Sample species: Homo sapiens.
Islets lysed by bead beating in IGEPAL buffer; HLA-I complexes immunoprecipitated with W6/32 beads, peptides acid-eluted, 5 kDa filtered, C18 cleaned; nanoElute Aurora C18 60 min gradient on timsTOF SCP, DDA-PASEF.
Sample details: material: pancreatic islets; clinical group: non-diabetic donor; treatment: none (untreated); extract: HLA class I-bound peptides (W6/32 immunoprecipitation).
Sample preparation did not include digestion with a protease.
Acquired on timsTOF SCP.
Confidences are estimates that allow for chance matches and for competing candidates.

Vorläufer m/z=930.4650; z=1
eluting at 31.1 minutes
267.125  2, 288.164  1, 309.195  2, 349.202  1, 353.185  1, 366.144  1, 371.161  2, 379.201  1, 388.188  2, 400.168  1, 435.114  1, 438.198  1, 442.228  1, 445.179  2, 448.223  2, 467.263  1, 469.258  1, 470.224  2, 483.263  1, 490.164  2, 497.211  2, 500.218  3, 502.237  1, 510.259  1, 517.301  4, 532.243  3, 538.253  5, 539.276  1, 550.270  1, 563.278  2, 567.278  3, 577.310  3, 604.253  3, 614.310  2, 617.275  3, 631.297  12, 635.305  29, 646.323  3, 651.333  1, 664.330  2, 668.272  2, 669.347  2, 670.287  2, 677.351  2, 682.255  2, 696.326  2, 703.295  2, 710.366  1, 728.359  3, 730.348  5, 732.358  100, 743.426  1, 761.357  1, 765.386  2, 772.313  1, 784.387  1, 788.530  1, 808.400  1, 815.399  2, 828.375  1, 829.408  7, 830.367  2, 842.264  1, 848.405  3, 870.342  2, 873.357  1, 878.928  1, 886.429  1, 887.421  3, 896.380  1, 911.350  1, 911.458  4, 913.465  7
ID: TPPPPSSTF
Probability correct: 0.99
Lower-ranked matches: none
Precursor mass error: +8.9 ppm
Share of listed intensity explained: 56%
Bonds covered: 7 of 8
Residues whose order the peaks leave open: P5-S6
Ions assigned: 379.201 int. PPPS, 470.224 int. PPSST, 538.253 y5, 563.278 int. PPPPSS, 567.278 int. PPPSST, 577.310 b6, 635.305 y6, 646.323 b7-18, 664.330 b7, 732.358 y7, 765.386 b8, 829.408 y8